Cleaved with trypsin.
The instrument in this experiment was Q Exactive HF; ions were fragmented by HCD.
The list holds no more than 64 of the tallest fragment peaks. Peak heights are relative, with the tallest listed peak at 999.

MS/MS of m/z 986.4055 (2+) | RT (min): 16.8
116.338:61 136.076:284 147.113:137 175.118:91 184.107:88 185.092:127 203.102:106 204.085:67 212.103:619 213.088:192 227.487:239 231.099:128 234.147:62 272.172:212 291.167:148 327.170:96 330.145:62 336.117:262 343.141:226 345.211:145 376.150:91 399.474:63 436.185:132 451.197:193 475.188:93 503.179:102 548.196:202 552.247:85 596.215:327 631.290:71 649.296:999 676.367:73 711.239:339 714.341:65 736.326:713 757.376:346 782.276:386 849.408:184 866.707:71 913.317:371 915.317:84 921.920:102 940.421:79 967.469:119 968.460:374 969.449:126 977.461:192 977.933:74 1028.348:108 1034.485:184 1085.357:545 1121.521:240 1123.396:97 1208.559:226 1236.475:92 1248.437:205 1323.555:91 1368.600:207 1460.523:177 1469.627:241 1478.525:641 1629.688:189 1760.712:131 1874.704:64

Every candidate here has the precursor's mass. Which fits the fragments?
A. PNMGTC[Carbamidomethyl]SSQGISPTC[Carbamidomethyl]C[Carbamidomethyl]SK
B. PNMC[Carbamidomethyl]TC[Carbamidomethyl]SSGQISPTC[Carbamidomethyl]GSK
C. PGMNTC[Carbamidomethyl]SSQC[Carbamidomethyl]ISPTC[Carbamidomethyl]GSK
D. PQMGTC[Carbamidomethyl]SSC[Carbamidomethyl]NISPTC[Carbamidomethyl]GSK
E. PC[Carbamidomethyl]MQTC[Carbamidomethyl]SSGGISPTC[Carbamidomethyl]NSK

The answer is PNMC[Carbamidomethyl]TC[Carbamidomethyl]SSGQISPTC[Carbamidomethyl]GSK, option B. Matched b and y ions: 6 for A, 21 for B, 10 for C, 10 for D and 2 for E.

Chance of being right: 99%
Fragment ions: [(649.296, "y6"), (736.326, "y7"), (212.103, "b2"), (1469.627, "y14"), (1121.521, "y11"), (343.141, "b3"), (1208.559, "y12"), (1368.600, "y13"), (451.197, "y4"), (977.461, "y9"), (1629.688, "y15"), (849.408, "y8"), (1034.485, "y10"), (291.167, "y3"), (147.113, "y1"), (1760.712, "y16"), (185.092, "internal-SP"), (503.179, "b4"), (1123.396, "b10"), (1236.475, "b11"), (184.107, "a2"), (552.247, "y5"), (631.290, "y6-H2O"), (234.147, "y2")]